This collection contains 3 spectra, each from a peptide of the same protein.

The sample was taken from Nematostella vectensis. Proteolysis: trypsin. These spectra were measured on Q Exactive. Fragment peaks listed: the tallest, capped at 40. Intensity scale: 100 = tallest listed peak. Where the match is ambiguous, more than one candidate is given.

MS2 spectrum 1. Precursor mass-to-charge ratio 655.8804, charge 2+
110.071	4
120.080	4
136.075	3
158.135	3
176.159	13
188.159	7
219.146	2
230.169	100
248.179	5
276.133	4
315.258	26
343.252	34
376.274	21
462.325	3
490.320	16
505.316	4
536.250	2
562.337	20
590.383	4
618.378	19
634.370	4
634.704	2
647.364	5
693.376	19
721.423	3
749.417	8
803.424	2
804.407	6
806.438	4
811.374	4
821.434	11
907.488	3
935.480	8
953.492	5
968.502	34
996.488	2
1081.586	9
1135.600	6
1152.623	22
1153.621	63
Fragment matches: {"376.274": "y1", "505.316": "y2", "562.337": "y3", "693.376": "y4", "821.434": "y5", "968.502": "y6", "343.252": "b1", "490.320": "b2", "618.378": "b3", "749.417": "b4", "806.438": "b5", "935.480": "b6", "803.424": "y5-H2O", "804.407": "y5-NH3", "315.258": "a1", "462.325": "a2", "590.383": "a3", "721.423": "a4", "907.488": "a6", "647.364": "precursor-NH3++", "276.133": "internal-FQ", "120.080": "imm(F)", "230.169": "intact tag"}
Best candidate: [+229.1629]-IFQMGEK[+229.1629]
Confidence in the match: 99%

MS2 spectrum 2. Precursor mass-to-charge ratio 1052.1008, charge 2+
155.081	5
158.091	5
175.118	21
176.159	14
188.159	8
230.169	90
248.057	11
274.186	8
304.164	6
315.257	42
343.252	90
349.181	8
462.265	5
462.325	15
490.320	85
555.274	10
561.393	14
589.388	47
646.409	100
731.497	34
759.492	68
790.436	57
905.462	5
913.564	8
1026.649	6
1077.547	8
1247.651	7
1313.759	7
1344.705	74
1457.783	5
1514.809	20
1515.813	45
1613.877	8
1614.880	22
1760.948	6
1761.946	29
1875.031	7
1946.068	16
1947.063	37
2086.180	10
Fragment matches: {"175.118": "y1", "349.181": "y3", "462.265": "y4", "790.436": "y7", "905.462": "y8", "1077.547": "y10", "1247.651": "y12", "1344.705": "y13", "1457.783": "y14", "1514.809": "y15", "1613.877": "y16", "1760.948": "y17", "343.252": "b1", "490.320": "b2", "589.388": "b3", "646.409": "b4", "759.492": "b5", "913.564": "b7", "1026.649": "b8", "1313.759": "b11", "158.091": "y1-NH3", "315.257": "a1", "462.325": "a2", "561.393": "a3", "731.497": "a5", "155.081": "internal-PG", "304.164": "internal-FVG", "555.274": "internal-PGLATD", "230.169": "intact tag"}
Best candidate: [+229.1629]-LFVGLPGLATDVQTISSR
Confidence in the match: 99%

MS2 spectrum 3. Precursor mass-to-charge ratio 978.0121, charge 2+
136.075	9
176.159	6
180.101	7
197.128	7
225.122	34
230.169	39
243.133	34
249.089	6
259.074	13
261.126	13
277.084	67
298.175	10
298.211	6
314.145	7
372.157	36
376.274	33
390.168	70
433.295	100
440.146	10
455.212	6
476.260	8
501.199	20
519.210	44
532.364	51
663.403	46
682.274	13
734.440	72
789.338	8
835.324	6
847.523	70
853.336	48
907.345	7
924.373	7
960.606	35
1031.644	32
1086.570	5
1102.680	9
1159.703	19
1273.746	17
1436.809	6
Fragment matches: {"376.274": "y1", "433.295": "y2", "532.364": "y3", "663.403": "y4", "734.440": "y5", "847.523": "y6", "960.606": "y7", "1031.644": "y8", "1102.680": "y9", "1159.703": "y10", "1273.746": "y11", "1436.809": "y12", "243.133": "b2", "390.168": "b3", "519.210": "b4", "682.274": "b5", "853.336": "b7", "924.373": "b8", "225.122": "b2-H2O", "372.157": "b3-H2O", "455.212": "b4-CH4SO", "501.199": "b4-H2O", "789.338": "b7-CH4SO", "835.324": "b7-H2O", "907.345": "b8-NH3", "249.089": "internal-M[+15.9949]E-CO", "259.074": "internal-M[+15.9949]E-H2O", "261.126": "internal-IM[+15.9949]", "277.084": "internal-M[+15.9949]E", "298.211": "internal-AII", "314.145": "internal-NGAA", "440.146": "internal-M[+15.9949]EY", "136.075": "imm(Y)", "230.169": "intact tag"}
Best candidate: [+42.0106]-SIM[+15.9949]EYNGAAIIAMVGK[+229.1629]
Confidence in the match: 99%

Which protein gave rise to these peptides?
Proteasome subunit beta (NEMVEDRAFT_v1g99390, A7S085).

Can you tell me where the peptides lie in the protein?
SIMEYNGAAIIAMVGK (2-17), IFQMGEK (42-48), LFVGLPGLATDVQTISSR (49-66).

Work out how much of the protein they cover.
41 of the 205 residues, or 20%.